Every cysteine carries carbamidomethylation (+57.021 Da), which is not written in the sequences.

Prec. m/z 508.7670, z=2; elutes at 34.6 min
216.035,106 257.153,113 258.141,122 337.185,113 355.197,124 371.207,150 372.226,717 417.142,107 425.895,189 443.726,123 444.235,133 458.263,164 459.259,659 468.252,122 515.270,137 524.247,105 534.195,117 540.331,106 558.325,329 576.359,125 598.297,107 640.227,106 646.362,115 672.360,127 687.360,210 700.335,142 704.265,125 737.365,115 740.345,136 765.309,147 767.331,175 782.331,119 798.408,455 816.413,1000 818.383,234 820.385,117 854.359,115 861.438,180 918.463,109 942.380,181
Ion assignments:
y2-NH3+: 258.141
y3-NH3+: 355.197
y3+: 372.226
y4+: 459.259
y5+: 558.325
y6+: 687.360
y7-H2O+: 798.408
y7+: 816.413
Best match: SIEEVSPQK
How sure: 0.99
Modifications: none
Calculated monoisotopic mass: 1015.5186 Da
Precursor mass error: +0.8 ppm
Share of listed intensity explained: 46%
Bond coverage: 5 of 8
Protein: Fatty acid synthase subunit alpha (fas2, Q10289)
Residues: 162-170
Organism: Schizosaccharomyces pombe
Measured neutral mass: 1015.519 Da
Order not shown by the fragments: S1-I2, P7-K9

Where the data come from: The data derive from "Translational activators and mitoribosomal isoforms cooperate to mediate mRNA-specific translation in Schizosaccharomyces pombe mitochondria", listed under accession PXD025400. The sample was prepared from Schizosaccharomyces pombe 927. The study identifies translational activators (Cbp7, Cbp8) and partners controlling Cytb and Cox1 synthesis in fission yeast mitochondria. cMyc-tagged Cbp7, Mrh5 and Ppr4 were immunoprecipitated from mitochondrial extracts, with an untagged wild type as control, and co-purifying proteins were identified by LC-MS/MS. Sample details: material: mitochondria; extract: anti-cMyc immunoprecipitate. Enzyme used for proteolysis: trypsin. Spectra were acquired on timsTOF Pro.